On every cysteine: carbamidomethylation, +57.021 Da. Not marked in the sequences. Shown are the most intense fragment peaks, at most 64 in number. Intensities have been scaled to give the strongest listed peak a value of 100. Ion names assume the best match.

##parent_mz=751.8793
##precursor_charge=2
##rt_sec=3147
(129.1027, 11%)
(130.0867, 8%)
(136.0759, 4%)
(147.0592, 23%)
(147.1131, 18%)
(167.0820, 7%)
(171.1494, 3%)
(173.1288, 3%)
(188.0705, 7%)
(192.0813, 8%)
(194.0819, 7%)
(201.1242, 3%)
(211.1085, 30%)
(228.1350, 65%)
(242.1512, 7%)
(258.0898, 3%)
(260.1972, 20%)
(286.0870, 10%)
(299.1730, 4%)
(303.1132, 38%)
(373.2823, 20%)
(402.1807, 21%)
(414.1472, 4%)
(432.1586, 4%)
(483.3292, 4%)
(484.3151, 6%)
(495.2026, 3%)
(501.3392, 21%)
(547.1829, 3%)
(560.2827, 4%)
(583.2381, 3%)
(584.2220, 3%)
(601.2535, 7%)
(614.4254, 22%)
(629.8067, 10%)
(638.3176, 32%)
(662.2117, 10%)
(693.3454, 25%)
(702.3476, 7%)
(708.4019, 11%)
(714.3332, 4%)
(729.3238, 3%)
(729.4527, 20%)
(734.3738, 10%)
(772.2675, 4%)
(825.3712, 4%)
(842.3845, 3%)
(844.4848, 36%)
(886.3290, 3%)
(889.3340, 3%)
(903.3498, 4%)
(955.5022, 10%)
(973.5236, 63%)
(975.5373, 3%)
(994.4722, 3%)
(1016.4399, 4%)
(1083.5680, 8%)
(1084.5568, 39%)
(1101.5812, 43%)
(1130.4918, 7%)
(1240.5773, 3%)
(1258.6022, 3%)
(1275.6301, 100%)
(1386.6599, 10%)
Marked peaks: none made
Likeliest peptide: unassigned

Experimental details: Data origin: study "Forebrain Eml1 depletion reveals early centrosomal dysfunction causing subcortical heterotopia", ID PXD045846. The sample under study is from Mus musculus. Sample conditions: strain: Neuro2A; material: cells; genotype: BioID-EML1 wild type; treatment: biotin; dose: 0.05 mM; extract: streptavidin pull-down of biotinylated proteins. Cleaved with trypsin. Measured on Q Exactive (HCD).